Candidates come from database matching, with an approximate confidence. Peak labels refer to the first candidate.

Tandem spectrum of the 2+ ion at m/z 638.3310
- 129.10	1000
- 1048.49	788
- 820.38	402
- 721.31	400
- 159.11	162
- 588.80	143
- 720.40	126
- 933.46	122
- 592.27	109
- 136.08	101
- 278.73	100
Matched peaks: 1048.49 [y9], 820.38 [y7], 721.31 [y6], 933.46 [y8], 592.27 [y5]
ID: VKDIVESNESR - very high, 99%
Precursor error: +0.6 ppm; Bonds covered: 5 of 10; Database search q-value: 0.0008; Protein's organism: Solanum lycopersicum; Measured neutral mass: 1274.647 Da

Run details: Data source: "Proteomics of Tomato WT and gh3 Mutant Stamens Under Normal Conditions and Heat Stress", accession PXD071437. The biological material was derived from Solanum lycopersicum. Recorded for this sample: strain: Micro-Tom; material: stamens from 10 mm floral buds. Proteins were cut into peptides with trypsin. The instrument was Q Exactive.